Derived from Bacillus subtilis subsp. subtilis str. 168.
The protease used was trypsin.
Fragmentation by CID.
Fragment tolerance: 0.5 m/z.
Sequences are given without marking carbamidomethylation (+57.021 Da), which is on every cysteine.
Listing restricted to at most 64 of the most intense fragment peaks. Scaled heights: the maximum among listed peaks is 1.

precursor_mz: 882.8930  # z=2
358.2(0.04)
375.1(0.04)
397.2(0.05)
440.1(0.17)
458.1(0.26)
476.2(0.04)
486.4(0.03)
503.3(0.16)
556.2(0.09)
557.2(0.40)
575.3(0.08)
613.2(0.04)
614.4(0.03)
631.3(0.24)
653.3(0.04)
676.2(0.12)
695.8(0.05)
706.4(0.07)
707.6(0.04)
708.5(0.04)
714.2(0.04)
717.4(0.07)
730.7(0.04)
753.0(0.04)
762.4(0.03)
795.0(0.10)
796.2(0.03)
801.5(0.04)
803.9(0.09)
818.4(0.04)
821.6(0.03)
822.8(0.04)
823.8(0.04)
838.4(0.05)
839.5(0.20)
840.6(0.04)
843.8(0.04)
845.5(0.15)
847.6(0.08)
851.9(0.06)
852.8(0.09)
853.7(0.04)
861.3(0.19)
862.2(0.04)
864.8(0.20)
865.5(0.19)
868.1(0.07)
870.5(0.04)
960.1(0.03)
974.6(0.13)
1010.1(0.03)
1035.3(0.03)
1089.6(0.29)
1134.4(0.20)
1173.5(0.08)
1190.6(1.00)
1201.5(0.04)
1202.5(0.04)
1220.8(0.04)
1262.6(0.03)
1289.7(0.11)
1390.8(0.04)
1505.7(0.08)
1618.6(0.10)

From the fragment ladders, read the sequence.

From precursor m/z 882.8930 and charge 2+, the neutral mass comes to 1763.771 Da.

y series (read from the C-terminus; start 19.018, water plus a proton):
y(n) 503.3: +484.3 = a gap, not read here
y(n) 631.3: +128.0 = K/Q
y(n) 845.5: +214.2 = possibly D + V, or L/I + T (order not shown)
y(n) 974.6: +129.1 = E
y(n) 1089.6: +115.0 = D
y(n) 1190.6: +101.0 = T
y(n) 1289.7: +99.1 = V
y(n) 1390.8: +101.1 = T
Mass difference, last y ion to MH+: 374.0 = a gap, not read here

From the N-terminus, the b series, with one proton (1.007) as its origin:
b(n) 375.1: +374.1 = a gap, not read here
b(n) 476.2: +101.1 = T
b(n) 575.3: +99.1 = V
b(n) 676.2: +100.9 = T
b(n) 1035.3: +359.1 = a gap, not read here
b(n) 1134.4: +99.1 = V
b(n) 1262.6: +128.2 = K/Q
b(n) 1505.7: +243.1 = possibly D + K/Q, or E + N, or G + W, or R + S (order not shown)
b(n) 1618.6: +112.9 = L/I
MH+ minus water minus the last b ion: 128.2 = K/Q

Given the precursor mass, the b ion at 1035.3 and the y ion at 845.5 break bonds that are 115.0 apart: D

These steps get as far as (374.1 Da)TVTDEDV(K/Q)(243.1 Da)L(K/Q), leaving the gaps open. I and L are not distinguished.

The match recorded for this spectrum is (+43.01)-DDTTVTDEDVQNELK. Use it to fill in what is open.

374.1 = (+43.01)-DDT (calculated 374.107)
243.1 = NE (calculated 243.086)
Its calculated mass is 1763.770 Da, and the precursor gives 1763.771.

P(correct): 0.90
Fragment assignments:
ion	m/z
y4	503.3
y5 +Q	631.3
y7 +DV	845.5
y8 +E	974.6
y9 +D	1089.6
y10 +T	1190.6
y11 +V	1289.7
y12 +T	1390.8
y12++	695.8
y14++ +DT	803.9
b3 +(+43.01)-DDT	375.1
b4 +T	476.2
b5 +V	575.3
b6 +T	676.2
b9 +DED	1035.3
b10 +V	1134.4
b11 +Q	1262.6
b13 +NE	1505.7
b14 +L	1618.6
y10-NH3	1173.5
y14-H2O++	795.0
b4-H2O	458.1
b5-H2O	557.2